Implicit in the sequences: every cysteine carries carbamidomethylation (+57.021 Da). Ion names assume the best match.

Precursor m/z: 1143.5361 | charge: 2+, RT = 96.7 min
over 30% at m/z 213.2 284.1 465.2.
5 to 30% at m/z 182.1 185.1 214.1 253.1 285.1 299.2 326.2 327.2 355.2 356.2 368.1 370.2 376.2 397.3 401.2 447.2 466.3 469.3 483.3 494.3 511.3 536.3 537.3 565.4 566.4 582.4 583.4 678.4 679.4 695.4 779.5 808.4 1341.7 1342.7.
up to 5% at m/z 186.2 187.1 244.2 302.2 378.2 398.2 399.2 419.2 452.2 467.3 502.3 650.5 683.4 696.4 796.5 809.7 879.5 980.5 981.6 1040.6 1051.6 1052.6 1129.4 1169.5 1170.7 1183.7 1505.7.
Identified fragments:
182.1: y1 +Y
253.1: y2 +A
368.1: y3 +D
465.2: y4 +P
536.3: y5 +A
683.4: y6 +F
213.2: b2 +LV
326.2: b3 +I
397.3: b4 +A
511.3: b5 +N
582.4: b6 +A
695.4: b7 +L
796.5: b8 +T
1040.6: b10 +ED
1169.5: b11 +E
1341.7: b13 +GD
447.2: y4-H2O
494.3: b5-NH3
565.4: b6-NH3
678.4: b7-NH3
779.5: b8-NH3
185.1: a2
483.3: a5
466.3: y4 13C
566.4: b6-NH3 13C
583.4: b6 13C
696.4: b7 13C
1170.7: b11 13C
1342.7: b13 13C
Putative peptide: LVIANALTEDEGDYVFAPDAY
Assignment confidence: probable
Not ruled out: none close
PTMs: none
Elemental formula: C104H152N22O36
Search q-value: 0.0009
Organism: Homo sapiens
Cleavage: one end was not made by the enzyme
Stretches of unproven order: L1-V2, E9-D10, G12-D13, Y14-V15

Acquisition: The sample was taken from Homo sapiens. Recorded for this sample: material: skeletal muscle biopsy; clinical group: healthy (no neuromuscular disorder); extract: whole tissue protein lysate, tryptic digest. The digesting enzyme was trypsin. The fragmentation method was HCD, and the measurements were made on Orbitrap Fusion Lumos. Low-resolution MS/MS; allow 0.5 m/z on fragment masses.